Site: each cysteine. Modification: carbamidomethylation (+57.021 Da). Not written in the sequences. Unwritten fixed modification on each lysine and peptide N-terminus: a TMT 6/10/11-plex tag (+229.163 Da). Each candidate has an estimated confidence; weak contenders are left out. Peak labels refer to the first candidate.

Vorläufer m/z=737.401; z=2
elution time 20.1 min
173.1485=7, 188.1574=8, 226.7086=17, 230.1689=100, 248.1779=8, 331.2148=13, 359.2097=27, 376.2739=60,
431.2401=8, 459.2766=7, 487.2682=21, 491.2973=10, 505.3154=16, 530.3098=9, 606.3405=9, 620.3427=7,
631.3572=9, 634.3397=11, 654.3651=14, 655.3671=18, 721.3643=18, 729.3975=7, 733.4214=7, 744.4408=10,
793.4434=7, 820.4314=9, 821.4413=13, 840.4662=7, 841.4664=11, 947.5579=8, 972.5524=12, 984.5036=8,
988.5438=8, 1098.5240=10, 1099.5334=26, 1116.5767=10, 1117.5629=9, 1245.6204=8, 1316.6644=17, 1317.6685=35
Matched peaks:
m/z 376.2739: y1 +K
m/z 491.2973: y2 +D
m/z 654.3651: y3 +Y
m/z 840.4662: y5 +SV
m/z 359.2097: b1 +E
m/z 487.2682: b2 +Q
m/z 634.3397: b3 +F
m/z 721.3643: b4 +S
m/z 820.4314: b5 +V
m/z 1098.5240: b7 +YD
m/z 331.2148: a1
m/z 459.2766: a2
m/z 606.3405: a3
m/z 230.1689: whole tag
Candidate sequences:
1. EQFSVYDK, near certain
Modified residues: only the fixed ones
Explained intensity: 51%
Cleavages seen: 7 of 7
Precursor neutral mass: 1472.787 Da
Residues whose order the peaks leave open: none

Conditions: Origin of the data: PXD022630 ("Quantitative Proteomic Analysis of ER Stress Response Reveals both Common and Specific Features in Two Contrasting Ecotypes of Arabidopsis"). The sample was sourced from Arabidopsis thaliana. Experimental condition: material: whole seedlings. Protein digestion was performed with trypsin. Spectra were acquired by HCD fragmentation; the instrument was Q Exactive.